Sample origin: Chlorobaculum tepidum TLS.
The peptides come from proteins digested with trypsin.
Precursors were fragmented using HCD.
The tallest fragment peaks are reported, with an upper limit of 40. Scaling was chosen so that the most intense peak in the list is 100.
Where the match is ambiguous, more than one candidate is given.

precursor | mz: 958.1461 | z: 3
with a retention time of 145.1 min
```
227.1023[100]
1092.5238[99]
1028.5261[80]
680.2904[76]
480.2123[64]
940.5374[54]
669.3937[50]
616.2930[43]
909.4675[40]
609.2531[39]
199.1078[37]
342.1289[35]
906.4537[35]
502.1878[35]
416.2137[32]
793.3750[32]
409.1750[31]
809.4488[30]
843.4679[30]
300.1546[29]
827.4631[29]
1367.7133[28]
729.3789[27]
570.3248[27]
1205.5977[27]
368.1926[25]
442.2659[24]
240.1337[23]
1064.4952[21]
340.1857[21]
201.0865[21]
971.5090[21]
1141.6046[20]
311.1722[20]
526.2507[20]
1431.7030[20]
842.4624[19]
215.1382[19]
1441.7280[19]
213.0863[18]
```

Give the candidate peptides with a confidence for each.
{"KEIAQVGTISANNDPEIGELIAEAM[Oxidation]DK": 0.99}

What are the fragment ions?
199.1078 [internal PE-CO] | 201.0865 [internal AE] | 213.0863 [internal DP] | 215.1382 [internal TI] | 227.1023 [internal PE] | 240.1337 [b2-H2O] | 300.1546 [internal EIG] | 340.1857 [internal PEI] | 342.1289 [internal DPE] | 409.1750 [y3] | 416.2137 [y4-CH4SO] | 442.2659 [b4] | 480.2123 [y4] | 526.2507 [internal PEIGE] | 570.3248 [b5] | 609.2531 [y5] | 616.2930 [y6-CH4SO] | 669.3937 [b6] | 680.2904 [y6] | 729.3789 [y7-CH4SO] | 793.3750 [y7] | 809.4488 [b8-H2O] | 827.4631 [b8] | 842.4624 [y8-CH4SO] | 906.4537 [y8] | 940.5374 [b9] | 971.5090 [y9-CH4SO] | 1028.5261 [y10-CH4SO] | 1092.5238 [y10] | 1141.6046 [y11-CH4SO] | 1205.5977 [y11] | 1367.7133 [y13-CH4SO] | 1431.7030 [y13] | 1441.7280 [b14]

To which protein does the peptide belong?
Chaperonin GroEL (groEL, Q8KF02), residues 142 to 168.

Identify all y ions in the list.
y3, y4, y5, y6, y7, y8, y10, y11 and y13.